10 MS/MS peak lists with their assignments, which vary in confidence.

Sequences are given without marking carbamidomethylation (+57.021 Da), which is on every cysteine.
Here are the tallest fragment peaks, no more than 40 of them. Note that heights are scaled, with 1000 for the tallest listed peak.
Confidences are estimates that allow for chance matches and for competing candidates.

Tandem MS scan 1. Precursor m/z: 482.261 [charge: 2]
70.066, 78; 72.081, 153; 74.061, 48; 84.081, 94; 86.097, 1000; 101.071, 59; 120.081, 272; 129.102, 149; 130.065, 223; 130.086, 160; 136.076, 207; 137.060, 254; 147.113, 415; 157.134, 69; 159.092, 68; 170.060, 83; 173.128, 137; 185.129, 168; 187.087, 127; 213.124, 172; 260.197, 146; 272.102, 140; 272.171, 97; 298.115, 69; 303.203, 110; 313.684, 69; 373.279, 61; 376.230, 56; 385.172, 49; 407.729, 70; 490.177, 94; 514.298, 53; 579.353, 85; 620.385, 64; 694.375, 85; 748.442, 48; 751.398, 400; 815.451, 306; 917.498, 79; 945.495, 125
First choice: (+27.99)-ALGDYLGVK (moderate, 80%) / anything else (very weak, 20%)
Observed mass: 962.507 Da
Interpreted peaks:
70.066, 78 (unassigned); 72.081, 153 (immonium V); 74.061, 48 (unassigned); 84.081, 94 (immonium K-NH3); 86.097, 1000 (immonium L/I); 101.071, 59 (unassigned); 120.081, 272 (unassigned); 129.102, 149 (y1-H2O); 130.065, 223 (unassigned); 130.086, 160 (y1-NH3); 136.076, 207 (immonium Y); 137.060, 254 (unassigned); 147.113, 415 (y1); 157.134, 69 (unassigned); 159.092, 68 (unassigned); 170.060, 83 (unassigned); 173.128, 137 (unassigned); 185.129, 168 (a2); 187.087, 127 (unassigned); 213.124, 172 (b2); 260.197, 146 (unassigned); 272.102, 140 (unassigned); 272.171, 97 (unassigned); 298.115, 69 (unassigned); 303.203, 110 (y3); 313.684, 69 (unassigned); 373.279, 61 (unassigned); 376.230, 56 (unassigned); 385.172, 49 (b4); 407.729, 70 (unassigned); 490.177, 94 (unassigned); 514.298, 53 (unassigned); 579.353, 85 (y5); 620.385, 64 (unassigned); 694.375, 85 (y6); 748.442, 48 (unassigned); 751.398, 400 (y7); 815.451, 306 (unassigned); 917.498, 79 (unassigned); 945.495, 125 (unassigned)

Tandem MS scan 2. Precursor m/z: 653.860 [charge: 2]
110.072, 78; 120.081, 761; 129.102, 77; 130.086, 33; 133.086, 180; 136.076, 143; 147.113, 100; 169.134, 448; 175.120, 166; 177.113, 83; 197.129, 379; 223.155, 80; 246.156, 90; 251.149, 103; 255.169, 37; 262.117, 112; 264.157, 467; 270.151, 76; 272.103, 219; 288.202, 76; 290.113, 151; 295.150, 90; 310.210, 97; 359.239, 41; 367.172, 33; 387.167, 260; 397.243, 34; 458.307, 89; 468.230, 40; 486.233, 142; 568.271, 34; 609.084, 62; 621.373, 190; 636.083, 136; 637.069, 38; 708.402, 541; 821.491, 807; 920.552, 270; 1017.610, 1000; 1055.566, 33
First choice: (+27.99)-NFPVLSYVLAR (strong, 85%) / anything else (very weak, 15%)
Matched intensity: 77%; Bond coverage: 9 of 10; Observed mass: 1305.705 Da
Interpreted peaks:
110.072, 78 (unassigned); 120.081, 761 (immonium F); 129.102, 77 (unassigned); 130.086, 33 (unassigned); 133.086, 180 (unassigned); 136.076, 143 (immonium Y); 147.113, 100 (unassigned); 169.134, 448 (internal-PV-CO); 175.120, 166 (y1); 177.113, 83 (unassigned); 197.129, 379 (internal-PV); 223.155, 80 (unassigned); 246.156, 90 (y2); 251.149, 103 (unassigned); 255.169, 37 (unassigned); 262.117, 112 (a2); 264.157, 467 (unassigned); 270.151, 76 (unassigned); 272.103, 219 (b2-H2O); 288.202, 76 (unassigned); 290.113, 151 (b2); 295.150, 90 (unassigned); 310.210, 97 (internal-PVL); 359.239, 41 (y3); 367.172, 33 (unassigned); 387.167, 260 (b3); 397.243, 34 (internal-PVLS); 458.307, 89 (y4); 468.230, 40 (b4-H2O); 486.233, 142 (b4); 568.271, 34 (unassigned); 609.084, 62 (unassigned); 621.373, 190 (y5); 636.083, 136 (unassigned); 637.069, 38 (unassigned); 708.402, 541 (y6); 821.491, 807 (y7); 920.552, 270 (y8); 1017.610, 1000 (y9); 1055.566, 33 (unassigned)

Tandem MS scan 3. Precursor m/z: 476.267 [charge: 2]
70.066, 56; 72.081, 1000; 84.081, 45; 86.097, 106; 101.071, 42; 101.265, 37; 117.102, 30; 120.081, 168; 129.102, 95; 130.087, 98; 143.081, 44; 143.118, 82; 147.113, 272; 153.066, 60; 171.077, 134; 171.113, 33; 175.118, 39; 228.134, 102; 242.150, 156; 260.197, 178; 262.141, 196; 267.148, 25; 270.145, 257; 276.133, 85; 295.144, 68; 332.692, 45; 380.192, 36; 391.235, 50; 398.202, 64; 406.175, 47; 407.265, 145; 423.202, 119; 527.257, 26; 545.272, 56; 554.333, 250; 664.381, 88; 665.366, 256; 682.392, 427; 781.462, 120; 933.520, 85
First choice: (+27.99)-AAVQFFLK (strong, 85%) / anything else (very weak, 15%)
Matched intensity: 88%; Bond coverage: 6 of 7; Observed mass: 950.519 Da
Interpreted peaks:
70.066, 56 (unassigned); 72.081, 1000 (immonium V); 84.081, 45 (immonium K-NH3); 86.097, 106 (immonium L/I); 101.071, 42 (immonium Q); 101.265, 37 (unassigned); 117.102, 30 (unassigned); 120.081, 168 (immonium F); 129.102, 95 (y1-H2O); 130.087, 98 (y1-NH3); 143.081, 44 (a2); 143.118, 82 (internal-AV-CO); 147.113, 272 (y1); 153.066, 60 (b2-H2O); 171.077, 134 (b2); 171.113, 33 (internal-AV); 175.118, 39 (unassigned); 228.134, 102 (internal-VQ); 242.150, 156 (a3); 260.197, 178 (y2); 262.141, 196 (unassigned); 267.148, 25 (internal-FF-CO); 270.145, 257 (b3); 276.133, 85 (internal-QF); 295.144, 68 (internal-FF); 332.692, 45 (unassigned); 380.192, 36 (b4-H2O); 391.235, 50 (y6 2+); 398.202, 64 (b4); 406.175, 47 (unassigned); 407.265, 145 (y3); 423.202, 119 (internal-QFF); 527.257, 26 (b5-H2O); 545.272, 56 (b5); 554.333, 250 (y4); 664.381, 88 (unassigned); 665.366, 256 (y5-NH3); 682.392, 427 (y5); 781.462, 120 (y6); 933.520, 85 (unassigned)

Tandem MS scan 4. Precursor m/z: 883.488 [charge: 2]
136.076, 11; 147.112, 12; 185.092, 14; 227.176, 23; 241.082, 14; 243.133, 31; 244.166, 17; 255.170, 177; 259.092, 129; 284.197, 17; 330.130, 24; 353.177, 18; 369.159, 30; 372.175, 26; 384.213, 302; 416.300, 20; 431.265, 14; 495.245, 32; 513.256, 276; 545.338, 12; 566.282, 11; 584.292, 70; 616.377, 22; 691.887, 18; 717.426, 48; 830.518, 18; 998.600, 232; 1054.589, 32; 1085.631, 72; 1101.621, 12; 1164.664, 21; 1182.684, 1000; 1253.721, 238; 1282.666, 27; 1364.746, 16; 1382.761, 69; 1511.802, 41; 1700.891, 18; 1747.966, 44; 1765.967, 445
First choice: (+27.99)-LLEEAPSPALTAELRK (strong, 85%) / anything else (very weak, 15%)
Matched intensity: 93%; Bond coverage: 11 of 15; Observed mass: 1764.961 Da
Interpreted peaks:
136.076, 11 (unassigned); 147.112, 12 (y1); 185.092, 14 (internal-PS); 227.176, 23 (a2); 241.082, 14 (internal-EE-H2O); 243.133, 31 (internal-LE); 244.166, 17 (unassigned); 255.170, 177 (b2); 259.092, 129 (internal-EE); 284.197, 17 (unassigned); 330.130, 24 (internal-EEA); 353.177, 18 (unassigned); 369.159, 30 (unassigned); 372.175, 26 (internal-LEE); 384.213, 302 (b3); 416.300, 20 (y3); 431.265, 14 (unassigned); 495.245, 32 (b4-H2O); 513.256, 276 (b4); 545.338, 12 (y4); 566.282, 11 (b5-H2O); 584.292, 70 (b5); 616.377, 22 (y5); 691.887, 18 (y13 2+); 717.426, 48 (y6); 830.518, 18 (unassigned); 998.600, 232 (y9); 1054.589, 32 (unassigned); 1085.631, 72 (y10); 1101.621, 12 (unassigned); 1164.664, 21 (y11-H2O); 1182.684, 1000 (y11); 1253.721, 238 (y12); 1282.666, 27 (unassigned); 1364.746, 16 (y13-H2O); 1382.761, 69 (y13); 1511.802, 41 (y14); 1700.891, 18 (unassigned); 1747.966, 44 (unassigned); 1765.967, 445 (prec)

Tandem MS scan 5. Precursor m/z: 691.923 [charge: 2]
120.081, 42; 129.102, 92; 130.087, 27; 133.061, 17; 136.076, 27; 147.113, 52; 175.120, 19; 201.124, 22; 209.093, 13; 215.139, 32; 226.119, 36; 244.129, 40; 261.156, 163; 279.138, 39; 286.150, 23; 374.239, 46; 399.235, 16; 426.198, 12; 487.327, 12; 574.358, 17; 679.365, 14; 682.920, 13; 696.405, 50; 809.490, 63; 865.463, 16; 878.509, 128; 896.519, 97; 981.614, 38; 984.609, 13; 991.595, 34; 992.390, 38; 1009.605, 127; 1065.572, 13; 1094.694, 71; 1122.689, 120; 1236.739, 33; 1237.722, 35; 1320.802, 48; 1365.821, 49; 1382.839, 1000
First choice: (+27.99)-TRIPSILSLINK (weak, 50%) / T(+27.99)RIPSILSLINK (very weak, 35%) / anything else (very weak, 15%)
Observed mass: 1381.831 Da
Interpreted peaks, taking the likeliest candidate:
120.081, 42 (unassigned); 129.102, 92 (y1-H2O); 130.087, 27 (y1-NH3); 133.061, 17 (unassigned); 136.076, 27 (unassigned); 147.113, 52 (y1); 175.120, 19 (unassigned); 201.124, 22 (unassigned); 209.093, 13 (unassigned); 215.139, 32 (unassigned); 226.119, 36 (unassigned); 244.129, 40 (y2-NH3); 261.156, 163 (y2); 279.138, 39 (unassigned); 286.150, 23 (b2); 374.239, 46 (y3); 399.235, 16 (b3); 426.198, 12 (unassigned); 487.327, 12 (y4); 574.358, 17 (y5); 679.365, 14 (unassigned); 682.920, 13 (prec-H2O 2+); 696.405, 50 (b6); 809.490, 63 (b7); 865.463, 16 (unassigned); 878.509, 128 (b8-H2O); 896.519, 97 (b8); 981.614, 38 (a9); 984.609, 13 (y9); 991.595, 34 (b9-H2O); 992.390, 38 (unassigned); 1009.605, 127 (b9); 1065.572, 13 (unassigned); 1094.694, 71 (a10); 1122.689, 120 (b10); 1236.739, 33 (b11); 1237.722, 35 (unassigned); 1320.802, 48 (unassigned); 1365.821, 49 (unassigned); 1382.839, 1000 (prec)

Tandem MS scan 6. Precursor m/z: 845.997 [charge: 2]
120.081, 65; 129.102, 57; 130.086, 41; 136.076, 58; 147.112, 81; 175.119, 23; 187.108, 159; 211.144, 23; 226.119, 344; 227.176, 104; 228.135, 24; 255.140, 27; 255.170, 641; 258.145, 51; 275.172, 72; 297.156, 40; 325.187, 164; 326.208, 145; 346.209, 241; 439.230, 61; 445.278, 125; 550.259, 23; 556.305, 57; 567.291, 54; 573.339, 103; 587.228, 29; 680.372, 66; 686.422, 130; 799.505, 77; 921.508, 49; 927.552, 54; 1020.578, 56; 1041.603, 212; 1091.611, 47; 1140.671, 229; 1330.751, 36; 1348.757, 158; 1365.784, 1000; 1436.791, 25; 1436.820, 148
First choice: (+27.99)-LIAPQVNQLLQVAQK (strong, 85%) / anything else (very weak, 15%)
Matched intensity: 88%; Bond coverage: 12 of 14; Observed mass: 1689.979 Da
Interpreted peaks:
120.081, 65 (unassigned); 129.102, 57 (y1-H2O); 130.086, 41 (y1-NH3); 136.076, 58 (unassigned); 147.112, 81 (y1); 175.119, 23 (unassigned); 187.108, 159 (unassigned); 211.144, 23 (unassigned); 226.119, 344 (internal-PQ); 227.176, 104 (a2); 228.135, 24 (internal-QV); 255.140, 27 (unassigned); 255.170, 641 (b2); 258.145, 51 (y2-NH3); 275.172, 72 (y2); 297.156, 40 (internal-APQ); 325.187, 164 (internal-PQV); 326.208, 145 (b3); 346.209, 241 (y3); 439.230, 61 (internal-PQVN); 445.278, 125 (y4); 550.259, 23 (unassigned); 556.305, 57 (y5-NH3); 567.291, 54 (internal-PQVNQ); 573.339, 103 (y5); 587.228, 29 (unassigned); 680.372, 66 (internal-PQVNQL); 686.422, 130 (y6); 799.505, 77 (y7); 921.508, 49 (unassigned); 927.552, 54 (y8); 1020.578, 56 (unassigned); 1041.603, 212 (y9); 1091.611, 47 (unassigned); 1140.671, 229 (y10); 1330.751, 36 (unassigned); 1348.757, 158 (y12-NH3); 1365.784, 1000 (y12); 1436.791, 25 (unassigned); 1436.820, 148 (y13)

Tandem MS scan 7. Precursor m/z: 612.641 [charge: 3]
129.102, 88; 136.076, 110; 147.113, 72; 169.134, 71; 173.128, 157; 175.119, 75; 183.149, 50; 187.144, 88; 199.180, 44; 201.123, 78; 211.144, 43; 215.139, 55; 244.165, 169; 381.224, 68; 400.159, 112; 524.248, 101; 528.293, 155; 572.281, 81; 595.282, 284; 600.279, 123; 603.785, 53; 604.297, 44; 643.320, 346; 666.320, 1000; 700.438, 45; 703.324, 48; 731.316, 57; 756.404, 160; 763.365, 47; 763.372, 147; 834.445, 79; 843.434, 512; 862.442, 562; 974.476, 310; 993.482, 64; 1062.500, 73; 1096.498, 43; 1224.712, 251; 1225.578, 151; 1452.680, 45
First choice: (+27.99)-TISGHAAPVMSIDFHPK (weak, 45%) / TIS(+27.99)GHAAPVMSIDFHPK (weak, 40%) / anything else (very weak, 15%)
Observed mass: 1834.901 Da
Interpreted peaks, taking the likeliest candidate:
129.102, 88 (y1-H2O); 136.076, 110 (unassigned); 147.113, 72 (y1); 169.134, 71 (unassigned); 173.128, 157 (internal-IS-CO); 175.119, 75 (unassigned); 183.149, 50 (unassigned); 187.144, 88 (unassigned); 199.180, 44 (unassigned); 201.123, 78 (internal-IS); 211.144, 43 (unassigned); 215.139, 55 (a2); 244.165, 169 (y2); 381.224, 68 (y3); 400.159, 112 (internal-DFH); 524.248, 101 (b5); 528.293, 155 (y4); 572.281, 81 (unassigned); 595.282, 284 (b6); 600.279, 123 (unassigned); 603.785, 53 (unassigned); 604.297, 44 (unassigned); 643.320, 346 (y5); 666.320, 1000 (b7); 700.438, 45 (unassigned); 703.324, 48 (unassigned); 731.316, 57 (unassigned); 756.404, 160 (y6); 763.365, 47 (unassigned); 763.372, 147 (b8); 834.445, 79 (a9); 843.434, 512 (y7); 862.442, 562 (b9); 974.476, 310 (y8); 993.482, 64 (b10); 1062.500, 73 (b11-H2O); 1096.498, 43 (unassigned); 1224.712, 251 (unassigned); 1225.578, 151 (unassigned); 1452.680, 45 (unassigned)

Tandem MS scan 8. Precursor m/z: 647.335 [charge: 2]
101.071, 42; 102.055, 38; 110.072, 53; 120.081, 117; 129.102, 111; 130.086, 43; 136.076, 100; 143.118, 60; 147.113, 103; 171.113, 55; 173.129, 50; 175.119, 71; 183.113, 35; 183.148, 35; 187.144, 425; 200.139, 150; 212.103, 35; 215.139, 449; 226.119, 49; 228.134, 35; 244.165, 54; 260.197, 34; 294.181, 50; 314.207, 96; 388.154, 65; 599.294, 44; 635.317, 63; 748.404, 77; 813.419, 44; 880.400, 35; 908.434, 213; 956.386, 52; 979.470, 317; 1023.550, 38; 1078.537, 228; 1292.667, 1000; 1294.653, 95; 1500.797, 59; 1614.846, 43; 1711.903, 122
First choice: TLVACINCLTK via the M+1 peak (very strong, 98%)
Matched intensity: 72%; Bond coverage: 6 of 10; Observed mass: 1292.655 Da (M+1 peak)
Interpreted peaks:
101.071, 42 (unassigned); 102.055, 38 (unassigned); 110.072, 53 (unassigned); 120.081, 117 (unassigned); 129.102, 111 (y1-H2O); 130.086, 43 (y1-NH3); 136.076, 100 (unassigned); 143.118, 60 (internal-VA-CO); 147.113, 103 (y1); 171.113, 55 (internal-VA); 173.129, 50 (unassigned); 175.119, 71 (unassigned); 183.113, 35 (unassigned); 183.148, 35 (unassigned); 187.144, 425 (a2); 200.139, 150 (internal-IN-CO); 212.103, 35 (unassigned); 215.139, 449 (b2); 226.119, 49 (unassigned); 228.134, 35 (internal-IN); 244.165, 54 (unassigned); 260.197, 34 (unassigned); 294.181, 50 (unassigned); 314.207, 96 (b3); 388.154, 65 (unassigned); 599.294, 44 (unassigned); 635.317, 63 (y5); 748.404, 77 (y6); 813.419, 44 (unassigned); 880.400, 35 (unassigned); 908.434, 213 (y7); 956.386, 52 (unassigned); 979.470, 317 (y8); 1023.550, 38 (unassigned); 1078.537, 228 (y9); 1292.667, 1000 (prec); 1294.653, 95 (unassigned); 1500.797, 59 (unassigned); 1614.846, 43 (unassigned); 1711.903, 122 (unassigned)

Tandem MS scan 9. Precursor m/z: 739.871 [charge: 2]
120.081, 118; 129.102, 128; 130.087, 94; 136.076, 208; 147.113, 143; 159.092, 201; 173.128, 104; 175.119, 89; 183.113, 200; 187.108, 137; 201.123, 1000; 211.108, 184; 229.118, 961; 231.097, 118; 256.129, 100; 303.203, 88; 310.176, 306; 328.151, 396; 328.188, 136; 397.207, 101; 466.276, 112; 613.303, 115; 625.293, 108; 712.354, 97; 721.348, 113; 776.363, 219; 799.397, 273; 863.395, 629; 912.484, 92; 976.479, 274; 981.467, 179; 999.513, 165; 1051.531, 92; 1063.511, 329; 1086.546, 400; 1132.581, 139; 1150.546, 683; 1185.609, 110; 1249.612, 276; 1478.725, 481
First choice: EVVSSLSYM(+15.99)YGVK via the M+1 peak (very strong, 99%)
Matched intensity: 73%; Bond coverage: 9 of 12; Protein: ATP-dependent 6-phosphofructokinase 7 (PFK7, Q9C5J7); Protein positions: 112-124; Observed mass: 1477.727 Da (M+1 peak)
Interpreted peaks:
120.081, 118 (unassigned); 129.102, 128 (y1-H2O); 130.087, 94 (y1-NH3); 136.076, 208 (immonium Y); 147.113, 143 (y1); 159.092, 201 (unassigned); 173.128, 104 (unassigned); 175.119, 89 (unassigned); 183.113, 200 (unassigned); 187.108, 137 (internal-VS); 201.123, 1000 (a2); 211.108, 184 (b2-H2O); 229.118, 961 (b2); 231.097, 118 (unassigned); 256.129, 100 (unassigned); 303.203, 88 (y3); 310.176, 306 (b3-H2O); 328.151, 396 (unassigned); 328.188, 136 (b3); 397.207, 101 (b4-H2O); 466.276, 112 (unassigned); 613.303, 115 (y5); 625.293, 108 (unassigned); 712.354, 97 (unassigned); 721.348, 113 (unassigned); 776.363, 219 (y6); 799.397, 273 (y7-CH4SO); 863.395, 629 (y7); 912.484, 92 (y8-CH4SO); 976.479, 274 (y8); 981.467, 179 (unassigned); 999.513, 165 (y9-CH4SO); 1051.531, 92 (unassigned); 1063.511, 329 (y9); 1086.546, 400 (y10-CH4SO); 1132.581, 139 (unassigned); 1150.546, 683 (y10); 1185.609, 110 (y11-CH4SO); 1249.612, 276 (y11); 1478.725, 481 (unassigned)

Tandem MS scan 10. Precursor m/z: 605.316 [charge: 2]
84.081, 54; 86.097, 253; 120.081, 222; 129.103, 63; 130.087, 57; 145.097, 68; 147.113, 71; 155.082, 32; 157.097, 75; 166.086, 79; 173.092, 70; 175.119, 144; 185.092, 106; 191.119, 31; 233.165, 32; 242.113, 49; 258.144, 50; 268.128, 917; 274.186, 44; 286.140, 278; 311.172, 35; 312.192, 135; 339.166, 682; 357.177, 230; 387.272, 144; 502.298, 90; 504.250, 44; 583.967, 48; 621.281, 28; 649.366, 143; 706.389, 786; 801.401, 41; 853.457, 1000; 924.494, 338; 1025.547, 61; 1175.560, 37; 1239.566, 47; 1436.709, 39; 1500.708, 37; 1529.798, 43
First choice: (+27.99)-GVTAFGFDLVR (strong, 90%)
Matched intensity: 86%; Bond coverage: 9 of 10; Observed mass: 1208.617 Da
Interpreted peaks:
84.081, 54 (unassigned); 86.097, 253 (immonium L/I); 120.081, 222 (immonium F); 129.103, 63 (unassigned); 130.087, 57 (unassigned); 145.097, 68 (internal-TA-CO); 147.113, 71 (unassigned); 155.082, 32 (internal-TA-H2O); 157.097, 75 (a2); 166.086, 79 (unassigned); 173.092, 70 (internal-TA); 175.119, 144 (y1); 185.092, 106 (b2); 191.119, 31 (unassigned); 233.165, 32 (unassigned); 242.113, 49 (unassigned); 258.144, 50 (a3); 268.128, 917 (b3-H2O); 274.186, 44 (y2); 286.140, 278 (b3); 311.172, 35 (unassigned); 312.192, 135 (unassigned); 339.166, 682 (b4-H2O); 357.177, 230 (b4); 387.272, 144 (y3); 502.298, 90 (y4); 504.250, 44 (b5); 583.967, 48 (unassigned); 621.281, 28 (unassigned); 649.366, 143 (y5); 706.389, 786 (y6); 801.401, 41 (unassigned); 853.457, 1000 (y7); 924.494, 338 (y8); 1025.547, 61 (y9); 1175.560, 37 (unassigned); 1239.566, 47 (unassigned); 1436.709, 39 (unassigned); 1500.708, 37 (unassigned); 1529.798, 43 (unassigned)

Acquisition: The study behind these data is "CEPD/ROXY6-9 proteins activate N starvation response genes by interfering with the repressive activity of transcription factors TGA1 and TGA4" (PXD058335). Sample from Arabidopsis thaliana. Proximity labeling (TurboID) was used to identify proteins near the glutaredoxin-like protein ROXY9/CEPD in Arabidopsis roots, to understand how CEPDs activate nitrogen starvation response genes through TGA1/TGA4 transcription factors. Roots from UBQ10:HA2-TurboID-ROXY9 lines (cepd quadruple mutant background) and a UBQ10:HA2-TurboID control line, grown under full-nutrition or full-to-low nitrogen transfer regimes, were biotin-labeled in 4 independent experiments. The sample was digested using trypsin. For these measurements the instrument was Q Exactive HF. Note that fragments of known charge are reported as if singly charged.